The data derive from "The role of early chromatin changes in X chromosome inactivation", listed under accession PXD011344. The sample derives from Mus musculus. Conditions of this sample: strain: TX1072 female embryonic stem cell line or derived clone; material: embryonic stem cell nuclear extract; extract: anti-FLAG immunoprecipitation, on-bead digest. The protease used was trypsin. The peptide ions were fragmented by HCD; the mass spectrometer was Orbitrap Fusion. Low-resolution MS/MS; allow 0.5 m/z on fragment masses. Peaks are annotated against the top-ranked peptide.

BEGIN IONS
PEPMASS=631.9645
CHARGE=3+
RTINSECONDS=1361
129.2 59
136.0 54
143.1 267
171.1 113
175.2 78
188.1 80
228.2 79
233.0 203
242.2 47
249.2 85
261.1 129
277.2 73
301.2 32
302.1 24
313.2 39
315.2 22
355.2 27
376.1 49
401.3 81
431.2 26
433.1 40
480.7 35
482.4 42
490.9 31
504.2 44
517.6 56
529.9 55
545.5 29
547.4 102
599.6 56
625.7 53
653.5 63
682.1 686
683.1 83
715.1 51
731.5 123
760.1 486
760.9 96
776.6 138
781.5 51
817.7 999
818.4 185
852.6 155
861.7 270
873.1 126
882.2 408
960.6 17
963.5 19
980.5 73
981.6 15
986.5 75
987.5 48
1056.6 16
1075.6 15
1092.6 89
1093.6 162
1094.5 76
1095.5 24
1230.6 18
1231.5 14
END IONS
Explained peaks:
175.2: y1 +R
960.6: y8
480.7: y8++
653.5: y11++ +CLE
682.1: y12++ +G
731.5: y13++ +V
760.1: y14++ +G
817.7: y15++ +D
882.2: y16++ +E
261.1: b2 +ME
376.1: b3 +D
433.1: b4 +G
313.2: y2-H2O
873.1: y16-H2O++
233.0: a2
504.2: a5
First choice: MEDGVGCLETAEEAKRR - 99%
Mods: none
Theoretical neutral mass: 1892.8720 Da
Error: -0.2 ppm
Explained intensity: 53%
Backbone bonds with an ion: 8 of 16
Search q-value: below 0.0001
Organism: Mus musculus
Order not shown by the fragments: C7-E9, T10-R16